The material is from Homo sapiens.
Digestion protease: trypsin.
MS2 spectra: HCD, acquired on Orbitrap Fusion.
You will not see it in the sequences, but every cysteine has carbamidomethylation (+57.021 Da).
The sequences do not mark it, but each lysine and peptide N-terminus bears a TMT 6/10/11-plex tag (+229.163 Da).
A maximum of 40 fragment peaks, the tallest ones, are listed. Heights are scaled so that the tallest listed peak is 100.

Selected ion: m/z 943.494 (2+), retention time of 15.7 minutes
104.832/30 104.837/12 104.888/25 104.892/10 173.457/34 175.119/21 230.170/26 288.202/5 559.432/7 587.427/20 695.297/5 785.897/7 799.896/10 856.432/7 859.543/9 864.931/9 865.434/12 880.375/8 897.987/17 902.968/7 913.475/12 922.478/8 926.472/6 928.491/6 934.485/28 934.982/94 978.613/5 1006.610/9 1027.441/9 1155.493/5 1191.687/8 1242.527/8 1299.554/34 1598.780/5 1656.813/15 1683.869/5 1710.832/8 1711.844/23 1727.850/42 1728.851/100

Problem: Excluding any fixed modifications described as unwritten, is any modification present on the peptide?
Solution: No.

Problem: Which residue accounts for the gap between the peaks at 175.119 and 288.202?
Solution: Peak-to-peak difference 113.083; matches leucine or isoleucine (L/I), residue mass 113.084.

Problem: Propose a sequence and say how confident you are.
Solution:
1) KGSQFGQSCCLR [high]

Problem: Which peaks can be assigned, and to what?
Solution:
ion	m/z
y1	175.119
y2	288.202
y5	695.297
y7	880.375
y8	1027.441
y9	1155.493
y10	1242.527
y11	1299.554
b1	587.427
b4	859.543
b5	1006.610
b7	1191.687
b10	1598.780
b10^2	799.896
b11	1711.844
b11^2	856.432
a1	559.432
a5	978.613
a11	1683.869
prec-H2O^2	934.485
prec-NH3^2	934.982
intact tag	230.170

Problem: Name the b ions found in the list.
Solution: b1, b4, b5, b7, b10 and b11.

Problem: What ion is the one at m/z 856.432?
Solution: The signal at m/z 856.432 is annotated b11^2: the first 11 residues (KGSQFGQSCCL), charge 2+.